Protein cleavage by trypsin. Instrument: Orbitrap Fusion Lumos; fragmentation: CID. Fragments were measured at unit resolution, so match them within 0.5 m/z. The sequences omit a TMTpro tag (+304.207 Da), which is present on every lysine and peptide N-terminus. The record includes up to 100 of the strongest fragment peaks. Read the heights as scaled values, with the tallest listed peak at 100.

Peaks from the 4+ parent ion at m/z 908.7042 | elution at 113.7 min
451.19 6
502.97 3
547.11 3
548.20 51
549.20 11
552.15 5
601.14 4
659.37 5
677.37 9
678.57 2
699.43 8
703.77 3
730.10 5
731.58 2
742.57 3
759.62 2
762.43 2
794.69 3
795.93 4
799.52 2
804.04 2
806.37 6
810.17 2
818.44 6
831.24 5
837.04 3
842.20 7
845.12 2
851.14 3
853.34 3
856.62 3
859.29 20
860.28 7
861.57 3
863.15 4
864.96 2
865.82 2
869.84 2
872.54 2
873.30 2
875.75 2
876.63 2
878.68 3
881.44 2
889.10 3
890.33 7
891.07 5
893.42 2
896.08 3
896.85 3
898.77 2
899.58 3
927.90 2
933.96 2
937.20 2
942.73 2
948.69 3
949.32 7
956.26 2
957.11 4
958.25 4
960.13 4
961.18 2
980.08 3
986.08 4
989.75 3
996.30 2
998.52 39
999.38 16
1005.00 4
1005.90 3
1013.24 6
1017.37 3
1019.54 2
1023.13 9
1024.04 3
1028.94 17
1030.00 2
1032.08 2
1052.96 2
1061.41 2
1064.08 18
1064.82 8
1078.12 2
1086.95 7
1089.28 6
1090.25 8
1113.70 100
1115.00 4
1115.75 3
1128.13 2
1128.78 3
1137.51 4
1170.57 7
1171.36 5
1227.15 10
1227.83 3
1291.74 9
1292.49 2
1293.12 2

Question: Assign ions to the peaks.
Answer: 451.19 -> y(1) +K, 548.20 -> y(2) +P, 677.37 -> y(3) +E, 806.37 -> y(4) +E, 998.52 -> b(15)++, 1064.08 -> b(16)++ +M, 1113.70 -> b(17)++ +V, 1227.15 -> b(19)++ +NL, 1291.74 -> b(20)++ +E, 549.20 -> y(2) iso1, 678.57 -> y(3) iso1

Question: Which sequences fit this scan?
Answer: FAESTEISELSHNFVMVNLEDEEEPK
P(correct): 99%

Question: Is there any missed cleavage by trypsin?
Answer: No, none.